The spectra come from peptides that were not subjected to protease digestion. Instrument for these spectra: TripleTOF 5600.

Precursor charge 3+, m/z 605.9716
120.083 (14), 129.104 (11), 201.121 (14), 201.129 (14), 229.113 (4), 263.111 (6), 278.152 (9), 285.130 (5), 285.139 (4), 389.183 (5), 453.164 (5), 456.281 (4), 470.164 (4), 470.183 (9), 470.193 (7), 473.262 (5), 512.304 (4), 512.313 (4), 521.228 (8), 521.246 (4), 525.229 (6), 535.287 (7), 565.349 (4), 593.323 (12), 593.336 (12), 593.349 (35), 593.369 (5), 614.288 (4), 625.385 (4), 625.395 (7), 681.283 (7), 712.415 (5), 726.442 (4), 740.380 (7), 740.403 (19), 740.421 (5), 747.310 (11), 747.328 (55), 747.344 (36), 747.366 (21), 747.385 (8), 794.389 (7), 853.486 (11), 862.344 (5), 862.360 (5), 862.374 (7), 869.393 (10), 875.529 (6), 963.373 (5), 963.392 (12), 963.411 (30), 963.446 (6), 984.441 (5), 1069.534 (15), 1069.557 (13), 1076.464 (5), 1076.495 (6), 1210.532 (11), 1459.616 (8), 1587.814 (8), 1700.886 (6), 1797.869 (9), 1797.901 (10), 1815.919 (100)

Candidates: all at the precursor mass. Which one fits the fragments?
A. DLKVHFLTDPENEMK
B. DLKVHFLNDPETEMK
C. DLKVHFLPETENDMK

A, peptide DLKVHFLTDPENEMK.

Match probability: 0.99
Fragment matches: 278.152 (y(2)), 521.246 (y(4)), 747.328 (y(6)), 862.360 (y(7)), 963.411 (y(8)), 1076.495 (y(9)), 1587.814 (y(13)), 794.389 (y(13)++), 1700.886 (y(14)), 229.113 (b(2)), 456.281 (b(4)), 593.336 (b(5)), 740.403 (b(6)), 853.486 (b(7)), 1069.557 (b(9)), 535.287 (b(9)++), 129.104 (y(1)-H2O), 389.183 (y(3)-H2O), 201.121 (a(2)), 565.349 (a(5)), 712.415 (a(6)), 470.183 (int(PENE)), 512.304 (int(KVHF)), 120.083 (immonium F)